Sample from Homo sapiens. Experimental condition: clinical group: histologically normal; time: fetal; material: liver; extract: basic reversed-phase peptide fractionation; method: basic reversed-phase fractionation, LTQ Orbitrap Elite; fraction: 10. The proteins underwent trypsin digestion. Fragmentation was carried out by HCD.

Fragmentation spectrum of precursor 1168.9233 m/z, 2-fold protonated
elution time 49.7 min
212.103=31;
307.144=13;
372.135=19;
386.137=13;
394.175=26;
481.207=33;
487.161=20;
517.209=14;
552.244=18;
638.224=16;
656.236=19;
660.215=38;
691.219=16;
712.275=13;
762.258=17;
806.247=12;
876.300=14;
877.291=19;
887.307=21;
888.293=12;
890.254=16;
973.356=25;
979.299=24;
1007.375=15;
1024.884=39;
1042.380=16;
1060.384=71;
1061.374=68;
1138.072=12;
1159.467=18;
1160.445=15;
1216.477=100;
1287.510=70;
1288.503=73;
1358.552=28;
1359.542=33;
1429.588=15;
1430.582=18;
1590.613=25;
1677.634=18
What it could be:
1. (carb)-MDPNC(cam)SC(cam)AAAGVSC(cam)TC(cam)ASSC(cam)K - 99%
Modified residues: carbamylation on the N-terminus, carbamidomethylation on C5, carbamidomethylation on C7, carbamidomethylation on C14, carbamidomethylation on C16 and carbamidomethylation on C20
Molecular formula: C85H141N29O36S6
Calculated monoisotopic mass: 2335.8418 Da
Mass error: -4.2 ppm
Explained intensity: 58%
Cleavages seen: 11 of 20
Peak assignments: 212.103 int PN, 307.144 y2, 372.135 int PNC(cam), 394.175 y3, 481.207 y4, 487.161 int DPNC(cam), 552.244 y5, 712.275 y6, 890.254 b7-H2O, 973.356 y8, 979.299 b8, 1042.380 y9-H2O, 1060.384 y9, 1216.477 y11, 1287.510 y12, 1288.503 y12 isotope, 1358.552 y13, 1429.588 y14, 1430.582 y14 isotope